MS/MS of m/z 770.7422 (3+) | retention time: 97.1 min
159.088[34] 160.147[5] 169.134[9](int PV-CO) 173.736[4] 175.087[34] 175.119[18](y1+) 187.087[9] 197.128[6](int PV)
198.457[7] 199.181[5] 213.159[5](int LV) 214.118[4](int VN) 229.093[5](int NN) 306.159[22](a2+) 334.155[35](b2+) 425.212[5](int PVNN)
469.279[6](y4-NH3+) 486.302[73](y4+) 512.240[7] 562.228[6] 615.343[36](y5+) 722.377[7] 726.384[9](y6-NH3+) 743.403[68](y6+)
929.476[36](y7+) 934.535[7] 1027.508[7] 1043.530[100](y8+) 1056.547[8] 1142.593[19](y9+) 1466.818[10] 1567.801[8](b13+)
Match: FWPVNNSPLLVNWQEPTLR [fairly confident]
Modifications: none
Formula: C109H160N28O28
Precursor error: +3.9 ppm
Matched intensity: 76%
Bond coverage: 8 of 18
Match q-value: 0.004
From protein: laccase (SMACR_08663, A0A8S8ZMV0)
Protein positions: 299-317
Precursor neutral mass: 2309.205 Da
Termini: one end was not made by the enzyme

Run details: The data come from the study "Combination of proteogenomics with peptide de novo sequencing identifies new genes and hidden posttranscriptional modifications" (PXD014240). Taxonomy: Sordaria macrospora. Sample conditions: strain: R19027 (wild type); genotype: wild type; genome: PRJNA391581; material: mycelium; time: 7 days; medium: BMM liquid medium; method: trypsin digestion, pH 8. The proteins underwent trypsin digestion.